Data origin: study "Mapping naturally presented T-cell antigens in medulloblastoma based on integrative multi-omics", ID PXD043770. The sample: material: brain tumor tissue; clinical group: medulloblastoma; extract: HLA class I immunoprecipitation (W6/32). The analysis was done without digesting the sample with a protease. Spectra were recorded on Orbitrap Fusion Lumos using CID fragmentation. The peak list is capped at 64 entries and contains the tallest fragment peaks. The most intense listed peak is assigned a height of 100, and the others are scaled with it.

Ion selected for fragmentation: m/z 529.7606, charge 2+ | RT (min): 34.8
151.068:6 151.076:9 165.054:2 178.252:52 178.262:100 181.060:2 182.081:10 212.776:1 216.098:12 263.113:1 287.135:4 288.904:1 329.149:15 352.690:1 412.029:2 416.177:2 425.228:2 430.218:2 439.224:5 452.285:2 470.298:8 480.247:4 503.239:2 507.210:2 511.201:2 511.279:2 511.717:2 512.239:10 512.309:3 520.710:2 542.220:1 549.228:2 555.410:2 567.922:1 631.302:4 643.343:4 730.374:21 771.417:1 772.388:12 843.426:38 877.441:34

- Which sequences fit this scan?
  SQAESKVFY, firm, 99%

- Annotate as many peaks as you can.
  {"y1": 182.081, "b2": 216.098, "b3": 287.135, "y2": 329.149, "b4": 416.177, "b8-H2O 2+": 430.218, "b8 2+": 439.224, "b6": 631.302, "y5": 643.343, "b7": 730.374, "y6": 772.388, "y7": 843.426, "b8": 877.441}

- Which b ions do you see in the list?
  b2, b3, b4, b6, b7 and b8.